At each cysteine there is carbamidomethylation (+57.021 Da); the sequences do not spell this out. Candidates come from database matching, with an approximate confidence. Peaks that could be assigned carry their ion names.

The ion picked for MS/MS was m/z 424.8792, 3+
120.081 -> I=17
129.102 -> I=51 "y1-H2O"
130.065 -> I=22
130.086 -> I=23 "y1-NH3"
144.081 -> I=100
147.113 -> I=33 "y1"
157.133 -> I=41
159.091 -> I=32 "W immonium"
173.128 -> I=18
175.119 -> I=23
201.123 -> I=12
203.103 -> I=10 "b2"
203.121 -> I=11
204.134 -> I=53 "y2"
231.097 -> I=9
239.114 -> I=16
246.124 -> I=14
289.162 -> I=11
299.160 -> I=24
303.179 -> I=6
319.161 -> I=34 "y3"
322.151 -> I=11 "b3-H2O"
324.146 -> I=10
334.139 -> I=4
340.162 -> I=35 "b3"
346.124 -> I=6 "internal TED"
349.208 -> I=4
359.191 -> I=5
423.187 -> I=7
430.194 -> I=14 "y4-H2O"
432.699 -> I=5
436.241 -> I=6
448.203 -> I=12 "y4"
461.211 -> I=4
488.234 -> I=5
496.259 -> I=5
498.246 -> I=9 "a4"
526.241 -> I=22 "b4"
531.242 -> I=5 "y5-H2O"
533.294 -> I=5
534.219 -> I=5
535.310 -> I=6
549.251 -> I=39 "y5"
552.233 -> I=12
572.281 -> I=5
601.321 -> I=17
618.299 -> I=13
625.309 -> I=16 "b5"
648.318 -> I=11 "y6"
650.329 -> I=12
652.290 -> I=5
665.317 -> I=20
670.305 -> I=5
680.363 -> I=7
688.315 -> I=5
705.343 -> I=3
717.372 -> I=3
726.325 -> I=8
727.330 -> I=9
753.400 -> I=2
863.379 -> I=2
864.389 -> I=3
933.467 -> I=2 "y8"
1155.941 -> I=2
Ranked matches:
#1 TTHWVVTEDGK, probability 99%
PTMs: none
Calculated monoisotopic mass: 1271.6146 Da
Mass error: +0.9 ppm
Explained intensity: 44%
Bonds covered: 9 of 10
Residues the ladder does not order: none

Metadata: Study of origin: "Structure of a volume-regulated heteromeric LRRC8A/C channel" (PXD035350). The study covers Homo sapiens and Mus musculus. Proteins were subjected to digestion with trypsin. Spectra were acquired on Orbitrap Exploris 480.